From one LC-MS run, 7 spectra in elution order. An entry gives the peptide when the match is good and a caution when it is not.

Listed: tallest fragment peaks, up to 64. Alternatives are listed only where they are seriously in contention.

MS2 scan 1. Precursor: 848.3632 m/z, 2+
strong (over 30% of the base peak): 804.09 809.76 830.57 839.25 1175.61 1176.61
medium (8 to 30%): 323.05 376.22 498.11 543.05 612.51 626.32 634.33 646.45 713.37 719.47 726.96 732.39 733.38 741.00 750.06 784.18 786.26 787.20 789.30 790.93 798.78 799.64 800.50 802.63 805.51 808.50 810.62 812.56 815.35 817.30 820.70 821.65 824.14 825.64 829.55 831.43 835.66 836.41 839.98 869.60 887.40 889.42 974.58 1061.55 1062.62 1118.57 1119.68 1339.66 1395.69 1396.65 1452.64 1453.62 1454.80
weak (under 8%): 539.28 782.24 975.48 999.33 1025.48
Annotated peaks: no assignments
Best candidate: no peptide assigned

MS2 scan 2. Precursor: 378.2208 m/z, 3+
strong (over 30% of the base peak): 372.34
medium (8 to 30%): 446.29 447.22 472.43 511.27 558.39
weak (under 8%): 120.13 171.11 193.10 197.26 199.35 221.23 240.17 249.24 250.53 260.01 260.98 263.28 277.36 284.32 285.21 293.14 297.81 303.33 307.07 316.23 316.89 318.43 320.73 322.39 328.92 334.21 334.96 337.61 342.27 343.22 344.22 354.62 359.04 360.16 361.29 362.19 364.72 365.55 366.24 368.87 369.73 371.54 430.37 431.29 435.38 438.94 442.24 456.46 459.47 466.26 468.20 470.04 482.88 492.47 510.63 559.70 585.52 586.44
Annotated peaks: no assignments
Best candidate: FLQLLQASGR - 30%

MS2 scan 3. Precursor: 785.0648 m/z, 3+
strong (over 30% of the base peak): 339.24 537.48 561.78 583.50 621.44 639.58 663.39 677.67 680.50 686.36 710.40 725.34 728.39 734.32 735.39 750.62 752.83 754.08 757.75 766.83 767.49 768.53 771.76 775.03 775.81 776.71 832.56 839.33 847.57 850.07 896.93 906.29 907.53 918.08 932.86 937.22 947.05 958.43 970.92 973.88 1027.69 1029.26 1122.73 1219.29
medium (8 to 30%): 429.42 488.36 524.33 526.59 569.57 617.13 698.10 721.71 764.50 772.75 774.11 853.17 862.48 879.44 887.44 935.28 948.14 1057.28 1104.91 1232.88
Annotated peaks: 537.48 [y5]; 1122.73 [y12]; 561.78 [y12++]; 839.33 [y17++]; 862.48 [b9]; 488.36 [b10++]
Best candidate: (pyro)-QPGPVTNGQLQQPTTGAASGGYIK - 90%

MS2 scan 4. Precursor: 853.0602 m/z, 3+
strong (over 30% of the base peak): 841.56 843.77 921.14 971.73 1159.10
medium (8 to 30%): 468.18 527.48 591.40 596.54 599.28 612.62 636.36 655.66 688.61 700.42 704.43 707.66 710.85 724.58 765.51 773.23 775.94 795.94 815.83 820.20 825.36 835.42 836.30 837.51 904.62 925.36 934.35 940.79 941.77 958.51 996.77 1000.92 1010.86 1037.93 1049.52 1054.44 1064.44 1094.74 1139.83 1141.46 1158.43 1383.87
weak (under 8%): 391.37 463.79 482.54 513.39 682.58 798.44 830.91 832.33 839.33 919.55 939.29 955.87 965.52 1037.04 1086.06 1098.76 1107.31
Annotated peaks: 391.37 [y3]; 591.40 [y5]; 704.43 [y6]; 841.56 [y7]; 815.83 [y14++]; 921.14 [y16++]; 971.73 [y17++]; 1037.04 [y18++]; 1094.74 [y19++]; 636.36 [b11++]; 599.28 [b5-NH3]; 700.42 [b6-NH3]
Best candidate: QIQDMTPLSEQEMNAHLAEESR - 99%

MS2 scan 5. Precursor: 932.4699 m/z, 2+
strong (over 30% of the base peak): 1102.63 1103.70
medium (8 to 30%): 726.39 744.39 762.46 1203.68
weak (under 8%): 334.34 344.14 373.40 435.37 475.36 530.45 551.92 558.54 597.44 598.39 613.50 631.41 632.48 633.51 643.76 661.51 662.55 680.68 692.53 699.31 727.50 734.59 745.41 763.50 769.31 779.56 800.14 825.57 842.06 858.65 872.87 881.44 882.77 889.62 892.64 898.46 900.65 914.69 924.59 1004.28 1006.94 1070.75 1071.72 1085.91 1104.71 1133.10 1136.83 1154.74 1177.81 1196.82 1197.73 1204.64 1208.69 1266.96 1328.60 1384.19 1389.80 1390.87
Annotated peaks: 661.51 [y6]; 762.46 [y7]; 1102.63 [b9]; 1203.68 [b10]; 744.39 [y7-H2O]; 858.65 [y8-H2O]; 914.69 [b7-NH3]; 763.50 [y7 isotope]; 1103.70 [b9 isotope]; 1204.64 [b10 isotope]
Best candidate: KPQYDIWGNTVNVSSR - 65%

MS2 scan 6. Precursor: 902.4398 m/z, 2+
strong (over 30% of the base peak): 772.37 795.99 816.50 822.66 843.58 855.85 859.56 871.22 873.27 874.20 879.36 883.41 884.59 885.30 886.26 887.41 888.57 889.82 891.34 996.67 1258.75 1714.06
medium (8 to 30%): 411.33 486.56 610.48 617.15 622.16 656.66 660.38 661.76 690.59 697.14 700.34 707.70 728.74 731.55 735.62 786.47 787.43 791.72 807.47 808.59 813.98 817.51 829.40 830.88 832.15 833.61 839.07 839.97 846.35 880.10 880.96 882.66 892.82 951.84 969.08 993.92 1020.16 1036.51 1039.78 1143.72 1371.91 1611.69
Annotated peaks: 411.33 [y3]; 883.41 [y7]; 996.67 [y8]; 1143.72 [y9]; 1258.75 [y10]; 1371.91 [y11]; 808.59 [b7]; 1036.51 [b9]
Best candidate: GLDFLDFLDDELTYK - 90%

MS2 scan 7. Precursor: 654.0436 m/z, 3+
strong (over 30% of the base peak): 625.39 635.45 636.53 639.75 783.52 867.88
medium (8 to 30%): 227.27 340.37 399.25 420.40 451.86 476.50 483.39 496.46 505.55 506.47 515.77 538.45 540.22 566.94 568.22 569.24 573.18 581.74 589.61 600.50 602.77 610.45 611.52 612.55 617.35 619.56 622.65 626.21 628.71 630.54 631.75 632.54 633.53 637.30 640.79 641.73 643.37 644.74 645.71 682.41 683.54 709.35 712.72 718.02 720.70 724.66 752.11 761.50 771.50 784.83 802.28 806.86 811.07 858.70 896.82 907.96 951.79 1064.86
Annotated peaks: 951.79 [y8]; 1064.86 [y9]; 635.45 [y17+++]; 712.72 [b7]; 783.52 [b8]; 896.82 [b9]; 505.55 [b10++]; 538.45 [b6-H2O]; 589.61 [y10++ or b11-H2O++]
Best candidate: GDAAKLRALLWTPPPTPR - 80%

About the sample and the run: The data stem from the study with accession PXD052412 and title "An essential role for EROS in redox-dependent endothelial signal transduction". Organism of origin: Homo sapiens. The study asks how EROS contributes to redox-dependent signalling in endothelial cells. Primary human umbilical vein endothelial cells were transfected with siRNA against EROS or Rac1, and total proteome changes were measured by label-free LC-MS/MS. Conditions of this sample: strain: HUVEC; material: cells. Digestion was done with trypsin. Instrument: LTQ Orbitrap Elite; fragmentation: CID. Fragments were measured at unit resolution, so match them within 0.5 m/z.